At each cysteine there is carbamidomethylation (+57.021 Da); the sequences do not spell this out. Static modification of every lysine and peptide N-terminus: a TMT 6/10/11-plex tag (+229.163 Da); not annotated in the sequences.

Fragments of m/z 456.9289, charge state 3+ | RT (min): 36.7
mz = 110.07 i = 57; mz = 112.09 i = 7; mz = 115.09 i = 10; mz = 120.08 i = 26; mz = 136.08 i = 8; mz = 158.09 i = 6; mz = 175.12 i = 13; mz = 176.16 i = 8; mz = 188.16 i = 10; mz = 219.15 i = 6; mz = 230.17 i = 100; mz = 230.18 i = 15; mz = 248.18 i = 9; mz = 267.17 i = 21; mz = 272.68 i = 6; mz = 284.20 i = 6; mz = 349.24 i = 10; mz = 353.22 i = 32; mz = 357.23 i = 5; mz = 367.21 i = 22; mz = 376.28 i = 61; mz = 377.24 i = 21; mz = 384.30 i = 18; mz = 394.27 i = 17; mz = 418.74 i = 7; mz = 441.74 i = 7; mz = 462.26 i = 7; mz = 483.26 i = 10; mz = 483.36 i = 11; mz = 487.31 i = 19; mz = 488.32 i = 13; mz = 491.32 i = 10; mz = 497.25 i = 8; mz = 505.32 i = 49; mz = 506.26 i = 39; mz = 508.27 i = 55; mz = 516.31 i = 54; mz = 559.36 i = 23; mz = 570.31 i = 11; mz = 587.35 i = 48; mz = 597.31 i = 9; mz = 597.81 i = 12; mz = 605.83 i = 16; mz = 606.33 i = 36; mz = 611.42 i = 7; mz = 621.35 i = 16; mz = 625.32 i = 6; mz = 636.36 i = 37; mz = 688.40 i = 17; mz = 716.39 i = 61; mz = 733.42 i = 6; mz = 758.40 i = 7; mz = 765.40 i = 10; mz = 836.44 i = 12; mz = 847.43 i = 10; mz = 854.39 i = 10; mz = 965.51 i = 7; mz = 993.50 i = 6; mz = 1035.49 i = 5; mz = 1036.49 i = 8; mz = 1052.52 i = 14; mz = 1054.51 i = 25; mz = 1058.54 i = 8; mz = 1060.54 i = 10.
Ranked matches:
- FRAEMEK (99%)
PTMs: only the fixed ones; Formula: C55[13C]8H103N13[15N]2O16S; Share of listed intensity explained: 49%; Backbone bonds with an ion: 6 of 6; Taxon: Homo sapiens
Assigned peaks: 112.09 (Imm-R-NH3), 120.08 (Imm-F), 230.17 (intact tag), 267.17 (b2 2+), 349.24 (a1), 367.21 (b4 2+), 376.28 (y1), 377.24 (b1), 487.31 (y2-H2O), 497.25 (b6 2+), 505.32 (y2), 516.31 (b2-NH3), 587.35 (b3-NH3), 636.36 (y3), 716.39 (b4-NH3), 733.42 (b4), 765.40 (y4), 836.44 (y5), 847.43 (b5-NH3), 965.51 (a6), 993.50 (b6)

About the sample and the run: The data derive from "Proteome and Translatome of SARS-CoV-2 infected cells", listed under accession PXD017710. The biological material was derived from Homo sapiens. Sample details: run type: fraction series; material: cells; fraction: 5. Digestion: trypsin. Measured on Q Exactive HF (HCD).